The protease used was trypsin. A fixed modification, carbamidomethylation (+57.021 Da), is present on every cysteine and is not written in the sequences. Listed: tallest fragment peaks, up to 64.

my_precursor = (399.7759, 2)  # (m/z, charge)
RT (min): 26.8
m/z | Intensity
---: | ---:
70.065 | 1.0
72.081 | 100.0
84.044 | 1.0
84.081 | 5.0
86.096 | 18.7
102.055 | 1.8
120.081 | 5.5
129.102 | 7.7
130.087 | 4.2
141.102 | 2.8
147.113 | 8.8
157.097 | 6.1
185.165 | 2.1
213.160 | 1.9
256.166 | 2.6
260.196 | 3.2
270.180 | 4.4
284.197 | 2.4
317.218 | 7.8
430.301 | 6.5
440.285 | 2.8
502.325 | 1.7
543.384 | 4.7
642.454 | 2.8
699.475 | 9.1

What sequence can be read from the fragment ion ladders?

Precursor record: m/z 399.7759 | charge 2+ | neutral mass 797.537 Da.

The y series is read from the C-terminus and starts from water plus a proton (19.018):
y1 147.113: +128.095 = K
y2 260.196: +113.083 = L/I
y3 317.218: +57.022 = G
y4 430.301: +113.083 = L/I
y5 543.384: +113.083 = L/I
y6 642.454: +99.070 = V
y7 699.475: +57.021 = G
How far from the last y ion to MH+? 99.07 = V

Here is the b series, read from the N-terminus and starting from a proton (1.007):
b? 157.097: +156.090 = tentatively R, or G + V, order unknown
b? 256.166: +99.069 = V

For the matched peptide, VGVLIGIK, the calculated mass is 797.537 Da. These steps cannot tell L from I.

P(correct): 0.99
Assigned peaks:
m/z 147.11: y1
m/z 260.20: y2
m/z 317.22: y3
m/z 430.30: y4
m/z 543.38: y5
m/z 642.45: y6
m/z 699.48: y7
m/z 157.10: b2
m/z 256.17: b3
m/z 130.09: y1-NH3
m/z 129.10: a2
m/z 185.17: int. VL-CO
m/z 213.16: int. VL
m/z 270.18: int. GVL
m/z 284.20: int. LIG
m/z 72.08: immonium V
m/z 84.08: immonium K-NH3
m/z 86.10: immonium L/I